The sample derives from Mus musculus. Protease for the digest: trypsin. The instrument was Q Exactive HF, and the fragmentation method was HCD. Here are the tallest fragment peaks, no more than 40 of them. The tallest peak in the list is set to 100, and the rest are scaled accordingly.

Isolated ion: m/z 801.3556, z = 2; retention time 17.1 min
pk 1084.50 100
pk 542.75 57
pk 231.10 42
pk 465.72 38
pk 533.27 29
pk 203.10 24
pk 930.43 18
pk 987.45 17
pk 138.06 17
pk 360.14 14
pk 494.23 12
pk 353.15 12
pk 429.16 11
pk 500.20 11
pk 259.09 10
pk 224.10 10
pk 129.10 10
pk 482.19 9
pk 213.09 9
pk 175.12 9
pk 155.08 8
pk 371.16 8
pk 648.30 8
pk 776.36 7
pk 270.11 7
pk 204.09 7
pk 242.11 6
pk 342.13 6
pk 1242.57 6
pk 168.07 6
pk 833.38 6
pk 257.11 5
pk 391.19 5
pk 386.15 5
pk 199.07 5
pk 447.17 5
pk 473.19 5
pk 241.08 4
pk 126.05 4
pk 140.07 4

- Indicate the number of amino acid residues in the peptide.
  Number of residues: 17.

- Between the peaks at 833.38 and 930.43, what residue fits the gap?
  Between the peaks lies a gap of 97.05, matching proline (P), for which the residue mass is 97.05.

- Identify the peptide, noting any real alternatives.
  TEESAPGPGGADAASER (firm)

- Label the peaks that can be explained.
  m/z 1084.50: y(12)
m/z 542.75: y(12)^2
m/z 231.10: b(2)
m/z 465.72: y(10)^2
m/z 533.27: y(5)
m/z 203.10: a(2)
m/z 930.43: y(10)
m/z 987.45: y(11)
m/z 360.14: b(3)
m/z 494.23: y(11)^2
m/z 429.16: b(4)-H2O
m/z 500.20: b(5)-H2O
m/z 259.09: int EE
m/z 213.09: b(2)-H2O
m/z 175.12: y(1)
m/z 155.08: int PG
m/z 648.30: y(6)
m/z 776.36: y(8)
m/z 342.13: b(3)-H2O
m/z 1242.57: y(14)
m/z 833.38: y(9)
m/z 391.19: y(3)
m/z 447.17: b(4)
m/z 241.08: int EE-H2O

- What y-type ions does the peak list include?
  y1, y3, y5, y6, y8, y9, y10, y11, y12 and y14.

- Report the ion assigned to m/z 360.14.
  m/z 360.14 is labelled b(3), which refers to the first 3 residues (TEE), charge 1+.

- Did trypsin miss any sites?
  No missed cleavages.